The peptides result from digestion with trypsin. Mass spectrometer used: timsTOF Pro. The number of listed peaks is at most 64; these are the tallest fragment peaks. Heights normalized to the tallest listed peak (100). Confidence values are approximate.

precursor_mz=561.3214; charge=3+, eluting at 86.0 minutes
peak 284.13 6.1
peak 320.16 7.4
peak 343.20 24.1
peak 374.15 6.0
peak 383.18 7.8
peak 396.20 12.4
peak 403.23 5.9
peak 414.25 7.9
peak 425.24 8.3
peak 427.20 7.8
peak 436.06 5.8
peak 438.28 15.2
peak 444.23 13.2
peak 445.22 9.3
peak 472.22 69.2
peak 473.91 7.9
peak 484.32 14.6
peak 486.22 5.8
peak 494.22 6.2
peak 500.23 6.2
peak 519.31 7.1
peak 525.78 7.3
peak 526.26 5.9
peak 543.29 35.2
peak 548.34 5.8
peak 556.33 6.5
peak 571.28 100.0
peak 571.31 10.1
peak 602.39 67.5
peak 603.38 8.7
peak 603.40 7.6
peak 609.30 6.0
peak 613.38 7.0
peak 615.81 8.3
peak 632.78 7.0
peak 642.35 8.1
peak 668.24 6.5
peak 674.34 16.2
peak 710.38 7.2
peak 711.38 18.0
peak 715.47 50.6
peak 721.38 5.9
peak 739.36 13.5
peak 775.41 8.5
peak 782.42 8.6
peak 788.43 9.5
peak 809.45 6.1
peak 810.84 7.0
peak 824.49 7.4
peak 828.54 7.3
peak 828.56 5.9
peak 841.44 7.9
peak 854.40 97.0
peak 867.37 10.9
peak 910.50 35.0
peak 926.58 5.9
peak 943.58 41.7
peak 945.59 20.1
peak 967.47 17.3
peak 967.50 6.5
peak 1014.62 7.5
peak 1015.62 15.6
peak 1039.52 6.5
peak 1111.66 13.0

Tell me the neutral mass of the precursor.
1680.942 Da; that is (m/z − 1.00728) times 3.

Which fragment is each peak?
602.39: y5, 715.47: y6, 828.56: y7, 943.58: y8, 1014.62: y9, 1111.66: y10, 556.33: y10 2+, 472.22: b4, 571.28: b5, 739.36: b7, 854.40: b8, 967.47: b9, 484.32: y4-NH3, 543.29: a5, 711.38: a7, 284.13: PAD internal, 343.20: LTQ internal

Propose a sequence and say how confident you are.
RGEEVPADILTQILK
Assignment confidence: 99%
Next best: none

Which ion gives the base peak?
Peak m/z 571.28 -> b5: the first 5 residues (RGEEV), charge 1+.